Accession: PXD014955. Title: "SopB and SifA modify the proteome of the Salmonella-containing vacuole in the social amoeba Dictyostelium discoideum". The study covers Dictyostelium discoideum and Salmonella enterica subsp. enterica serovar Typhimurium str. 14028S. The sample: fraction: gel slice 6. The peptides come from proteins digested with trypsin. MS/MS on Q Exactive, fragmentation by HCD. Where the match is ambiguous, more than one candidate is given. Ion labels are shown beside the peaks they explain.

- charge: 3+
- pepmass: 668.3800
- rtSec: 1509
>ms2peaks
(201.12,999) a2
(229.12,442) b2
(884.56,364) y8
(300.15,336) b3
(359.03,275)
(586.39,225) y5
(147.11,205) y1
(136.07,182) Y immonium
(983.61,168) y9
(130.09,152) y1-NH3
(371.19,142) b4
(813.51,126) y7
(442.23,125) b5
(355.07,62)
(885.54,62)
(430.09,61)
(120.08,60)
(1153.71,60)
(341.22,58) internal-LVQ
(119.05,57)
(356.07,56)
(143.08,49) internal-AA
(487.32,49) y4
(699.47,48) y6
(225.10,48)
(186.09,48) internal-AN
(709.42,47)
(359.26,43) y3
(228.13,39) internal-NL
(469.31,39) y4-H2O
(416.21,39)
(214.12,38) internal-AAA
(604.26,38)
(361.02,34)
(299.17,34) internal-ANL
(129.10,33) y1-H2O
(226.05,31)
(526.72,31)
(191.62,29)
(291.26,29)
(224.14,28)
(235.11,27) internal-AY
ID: DIAAAYSGTGLVANLVQLVK
Match confidence: 0.99
Mods: none
Theoretical neutral mass: 2002.1099 Da
Matched intensity: 79%
Bonds covered: 12 of 19
Organism: Dictyostelium discoideum
Observed mass: 2002.118 Da
Residues the ladder does not order: D1-I2, Y6-L11, L18-V19